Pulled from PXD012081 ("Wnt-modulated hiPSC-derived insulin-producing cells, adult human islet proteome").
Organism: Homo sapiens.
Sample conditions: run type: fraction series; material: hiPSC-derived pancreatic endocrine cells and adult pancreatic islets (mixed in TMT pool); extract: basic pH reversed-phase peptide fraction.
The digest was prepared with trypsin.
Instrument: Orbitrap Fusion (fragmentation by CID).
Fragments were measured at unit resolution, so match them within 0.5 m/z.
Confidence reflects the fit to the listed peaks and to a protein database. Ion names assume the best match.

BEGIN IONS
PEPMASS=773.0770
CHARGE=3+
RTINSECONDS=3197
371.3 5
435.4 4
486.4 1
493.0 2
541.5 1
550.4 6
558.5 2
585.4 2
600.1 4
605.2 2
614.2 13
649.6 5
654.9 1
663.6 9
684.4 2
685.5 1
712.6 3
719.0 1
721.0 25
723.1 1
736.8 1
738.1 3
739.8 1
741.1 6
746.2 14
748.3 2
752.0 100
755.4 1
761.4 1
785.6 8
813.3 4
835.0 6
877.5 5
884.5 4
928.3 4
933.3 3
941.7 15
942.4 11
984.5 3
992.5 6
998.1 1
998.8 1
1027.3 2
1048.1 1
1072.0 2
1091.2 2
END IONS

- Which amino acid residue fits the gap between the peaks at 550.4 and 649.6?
  Difference 99.2, in line with valine (V) (residue mass 99.1).

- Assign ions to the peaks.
  435.4: y3
550.4: y4
614.2: b8^2+
649.6: y5
663.6: b9^2+
721.0: b10^2+
785.6: b11^2+
835.0: b12^2+
877.5: y7
884.5: b13^2+
984.5: b6
992.5: y8

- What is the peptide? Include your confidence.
  * [+229.1629]-RLQQTQNQVDEVVDIM[+15.9949]R, probability 99%